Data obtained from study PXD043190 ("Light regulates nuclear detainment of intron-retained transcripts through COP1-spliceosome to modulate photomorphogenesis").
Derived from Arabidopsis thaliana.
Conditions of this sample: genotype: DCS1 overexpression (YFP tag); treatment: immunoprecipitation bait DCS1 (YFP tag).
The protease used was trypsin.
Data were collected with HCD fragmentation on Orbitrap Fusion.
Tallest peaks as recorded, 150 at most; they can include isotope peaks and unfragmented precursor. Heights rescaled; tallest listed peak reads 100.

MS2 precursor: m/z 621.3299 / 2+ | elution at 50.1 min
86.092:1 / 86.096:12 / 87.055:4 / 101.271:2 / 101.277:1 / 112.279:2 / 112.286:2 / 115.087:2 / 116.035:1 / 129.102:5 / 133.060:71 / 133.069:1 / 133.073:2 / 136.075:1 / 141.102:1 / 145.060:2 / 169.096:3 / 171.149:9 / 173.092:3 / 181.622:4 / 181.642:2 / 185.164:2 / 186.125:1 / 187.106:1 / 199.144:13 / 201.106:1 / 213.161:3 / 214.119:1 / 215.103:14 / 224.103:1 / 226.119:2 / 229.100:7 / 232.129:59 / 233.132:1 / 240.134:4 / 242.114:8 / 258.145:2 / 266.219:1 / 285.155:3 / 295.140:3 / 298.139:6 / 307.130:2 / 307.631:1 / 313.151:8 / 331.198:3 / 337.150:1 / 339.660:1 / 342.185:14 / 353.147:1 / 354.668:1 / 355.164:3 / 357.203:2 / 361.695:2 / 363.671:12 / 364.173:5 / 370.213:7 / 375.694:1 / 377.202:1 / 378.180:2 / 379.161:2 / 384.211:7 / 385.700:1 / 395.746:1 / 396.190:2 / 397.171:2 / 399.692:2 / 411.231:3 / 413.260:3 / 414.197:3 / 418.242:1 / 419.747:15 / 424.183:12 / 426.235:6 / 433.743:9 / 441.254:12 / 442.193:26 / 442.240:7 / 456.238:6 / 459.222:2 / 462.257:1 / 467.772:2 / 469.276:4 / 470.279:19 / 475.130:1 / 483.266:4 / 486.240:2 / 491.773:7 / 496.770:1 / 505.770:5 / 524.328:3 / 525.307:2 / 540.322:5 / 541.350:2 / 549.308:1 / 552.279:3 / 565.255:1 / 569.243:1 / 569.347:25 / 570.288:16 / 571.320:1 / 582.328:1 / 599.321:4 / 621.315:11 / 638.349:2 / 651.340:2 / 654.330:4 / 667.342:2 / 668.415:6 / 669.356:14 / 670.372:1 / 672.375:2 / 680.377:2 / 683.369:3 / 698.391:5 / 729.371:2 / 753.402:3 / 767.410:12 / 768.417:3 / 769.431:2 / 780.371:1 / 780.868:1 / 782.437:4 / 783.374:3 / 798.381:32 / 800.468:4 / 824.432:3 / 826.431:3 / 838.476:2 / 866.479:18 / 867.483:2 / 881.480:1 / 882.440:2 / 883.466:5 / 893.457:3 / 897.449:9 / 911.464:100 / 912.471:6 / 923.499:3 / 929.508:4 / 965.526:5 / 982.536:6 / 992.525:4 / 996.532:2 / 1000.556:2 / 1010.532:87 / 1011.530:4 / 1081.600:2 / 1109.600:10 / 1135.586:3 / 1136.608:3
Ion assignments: 133.06 = y1, 232.13 = y2, 331.20 = y3, 672.38 = y6, 800.47 = y7, 929.51 = y8, 1000.56 = y9, 549.31 = y10++, 145.06 = b2, 242.11 = b3, 313.15 = b4, 442.19 = b5, 570.29 = b6, 667.34 = b7, 798.38 = b8, 399.69 = b8++, 911.46 = b9, 456.24 = b9++, 1010.53 = b10, 505.77 = b10++, 1109.60 = b11, 116.04 = y1-NH3, 215.10 = y2-NH3, 982.54 = y9-H2O, 491.77 = y9-H2O++, 1136.61 = y11-H2O, 224.10 = b3-H2O, 295.14 = b4-H2O, 424.18 = b5-H2O, 552.28 = b6-H2O, 780.37 = b8-H2O, 893.46 = b9-H2O, 992.53 = b10-H2O, 496.77 = b10-H2O++, 214.12 = a3, 285.16 = a4, 414.20 = a5, 883.47 = a9, 1081.60 = a11, 141.10 = int. PA-CO, 169.10 = int. PA, 171.15 = int. VV-CO, 185.16 = int. IV-CO, 199.14 = int. VV, 201.11 = int. PM-CO, 213.16 = int. IV, 226.12 = int. GPA, 229.10 = int. PM, 240.13 = int. EK-H2O, 258.15 = int. EK, 298.14 = int. PAE, 342.19 = int. PMI, 426.24 = int. PAEK, 441.25 = int. PMIV, 470.28 = int. KPMI, 486.24 = int. EKPM, 540.32 = int. PMIVV, 654.33 = int. PAEKPM, 86.10 = Imm-L/I, 87.06 = Imm-N, 233.13 = y2 13C, 912.47 = b9 13C, 1011.53 = b10 13C
Proposed peptide: SGPAEKPMIVVN (confidence 99%)
Formula: C54H92N14O17S
Calculated mass: 1240.6486 Da
Backbone bonds with an ion: 10 of 11
Source protein: Heat shock 70 kDa protein 3 (HSP70-3, O65719)
Species: Arabidopsis thaliana
Precursor neutral mass: 1240.645 Da
Peptide ends: one end was not made by the enzyme